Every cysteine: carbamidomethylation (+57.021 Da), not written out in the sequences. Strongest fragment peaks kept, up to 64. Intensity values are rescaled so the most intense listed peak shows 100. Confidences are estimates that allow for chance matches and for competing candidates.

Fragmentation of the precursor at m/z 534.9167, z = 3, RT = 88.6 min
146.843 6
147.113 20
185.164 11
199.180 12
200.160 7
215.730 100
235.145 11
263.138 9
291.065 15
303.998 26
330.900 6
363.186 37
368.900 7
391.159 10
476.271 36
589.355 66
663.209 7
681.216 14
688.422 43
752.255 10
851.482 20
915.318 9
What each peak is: 147.113 y1 +K; 363.186 y3 +SE; 476.271 y4 +L; 589.355 y5 +L; 688.422 y6 +V; 851.482 y7 +Y; 681.216 b5; 752.255 b6 +A; 915.318 b7 +Y; 663.209 b5-H2O; 235.145 YV-CO internal; 263.138 YV internal
Shortlist: {"CEFQ[Deamidated]DAYVLLSEK": "moderate"}
Measured neutral mass: 1601.728 Da

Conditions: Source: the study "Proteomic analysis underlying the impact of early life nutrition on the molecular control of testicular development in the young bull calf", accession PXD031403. The sample material stems from Bos taurus. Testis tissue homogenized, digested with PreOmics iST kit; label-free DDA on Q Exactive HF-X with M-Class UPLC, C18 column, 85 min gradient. The peptides result from digestion with trypsin. The method of fragmentation was HCD.